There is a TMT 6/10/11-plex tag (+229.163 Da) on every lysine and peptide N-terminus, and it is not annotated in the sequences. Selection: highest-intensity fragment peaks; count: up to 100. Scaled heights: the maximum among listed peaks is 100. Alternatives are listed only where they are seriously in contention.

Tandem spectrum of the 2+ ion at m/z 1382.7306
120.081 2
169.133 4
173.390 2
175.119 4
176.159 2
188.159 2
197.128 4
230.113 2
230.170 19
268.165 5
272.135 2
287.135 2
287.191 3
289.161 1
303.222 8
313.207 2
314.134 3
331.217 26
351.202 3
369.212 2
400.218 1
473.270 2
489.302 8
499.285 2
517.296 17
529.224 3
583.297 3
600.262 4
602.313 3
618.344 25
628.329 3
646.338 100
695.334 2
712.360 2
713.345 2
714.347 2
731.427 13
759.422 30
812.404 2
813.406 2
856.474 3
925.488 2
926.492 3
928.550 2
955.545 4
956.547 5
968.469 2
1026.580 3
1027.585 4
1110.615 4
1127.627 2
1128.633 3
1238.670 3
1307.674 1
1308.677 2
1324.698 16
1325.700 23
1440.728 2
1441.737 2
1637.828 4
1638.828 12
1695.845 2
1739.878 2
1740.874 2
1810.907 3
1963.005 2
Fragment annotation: y1 175.119; y2 289.161; y4 583.297; y6 812.404; y7 925.488; y12 1324.698; y15 1637.828; b1 331.217; b2 517.296; b3 646.338; b4 759.422; b5 856.474; b6 955.545; b7 1026.580; b8 1127.627; y2-NH3 272.135; y12-NH3 1307.674; b2-H2O 499.285; b3-H2O 628.329; a1 303.222; a2 489.302; a3 618.344; a4 731.427; PV-CO internal 169.133; PV internal 197.128; TQ internal 230.113; PVA internal 268.165; SGAA internal 287.135; PTD internal 314.134; PVAT internal 369.212; PTDSGA internal 529.224; imm(F) 120.081; intact tag 230.170; b6 isotope 956.547; y12-NH3 isotope 1308.677; y12 isotope 1325.700
Rank 1: TWEIPVATPTDSGAAILTQFFNR, 99%
Mods: only the fixed ones
Chemical formula: C124[13C]4H195N30[15N]O37
Error: +1.1 ppm
Cleavages seen: 14 of 22
Protein match: Globin (glob1, Q9U1K3)

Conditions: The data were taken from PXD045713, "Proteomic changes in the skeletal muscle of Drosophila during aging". Organism(s): Drosophila melanogaster. Sample conditions: run type: fraction series; strain: w1118; material: thorax (skeletal muscle), male; mixed conditions: age 1 week and 8 weeks; fraction: 7. Proteolysis: trypsin. Peptides were fragmented with HCD and the spectra were recorded on Orbitrap Fusion.